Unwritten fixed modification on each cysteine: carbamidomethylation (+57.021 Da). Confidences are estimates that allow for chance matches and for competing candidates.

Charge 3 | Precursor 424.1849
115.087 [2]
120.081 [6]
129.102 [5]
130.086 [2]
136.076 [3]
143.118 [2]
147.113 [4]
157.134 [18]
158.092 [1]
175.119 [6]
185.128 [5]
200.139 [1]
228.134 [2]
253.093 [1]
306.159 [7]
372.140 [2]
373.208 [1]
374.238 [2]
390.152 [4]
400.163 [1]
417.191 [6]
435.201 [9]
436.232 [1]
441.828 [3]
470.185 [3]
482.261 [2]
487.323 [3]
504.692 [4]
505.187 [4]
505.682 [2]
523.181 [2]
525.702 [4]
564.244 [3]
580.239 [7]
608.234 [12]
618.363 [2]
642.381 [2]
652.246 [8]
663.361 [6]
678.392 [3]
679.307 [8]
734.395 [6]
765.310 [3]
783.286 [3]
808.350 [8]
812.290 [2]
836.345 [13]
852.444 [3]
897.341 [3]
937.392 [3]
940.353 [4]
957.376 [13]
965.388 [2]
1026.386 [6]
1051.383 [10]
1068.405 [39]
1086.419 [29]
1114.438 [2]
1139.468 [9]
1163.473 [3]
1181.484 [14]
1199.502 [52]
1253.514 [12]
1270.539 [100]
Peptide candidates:
1. ALEQQVEEMR and a calcium ion in place of two protons (+37.947 Da), position not fixed by the fragments	90%
Source protein: Myosin-10 (MYH10, P35580)
Location: 1536-1545
Explained peaks: 157.13 = a2; 158.09 = y1-NH3; 175.12 = y1; 185.13 = b2; 200.14 = internal QV-CO; 228.13 = internal QV; 306.16 = y2; 417.19 = y3-H2O; 435.20 = y3; 523.18 = internal E(ca)QQV; 564.24 = y4; 580.24 = a5; 608.23 = b5; 808.35 = a7; 836.35 = b7; 937.39 = a8; 965.39 = b8; 1068.41 = y8-H2O; 1086.42 = y8; 1181.48 = y9-H2O; 1199.50 = y9; 1270.54 = p

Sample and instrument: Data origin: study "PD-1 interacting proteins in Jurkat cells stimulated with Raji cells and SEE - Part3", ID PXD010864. Taxon: Homo sapiens. Recorded for this sample: strain: Jurkat T cells with Raji B cells; material: cell lysate; extract: Strep-Tactin affinity purification of PD-1 complexes. The peptides come from proteins digested with trypsin. Instrument of acquisition: Orbitrap Fusion Lumos. The software merged each recognised isotope cluster into one peak at charge 1.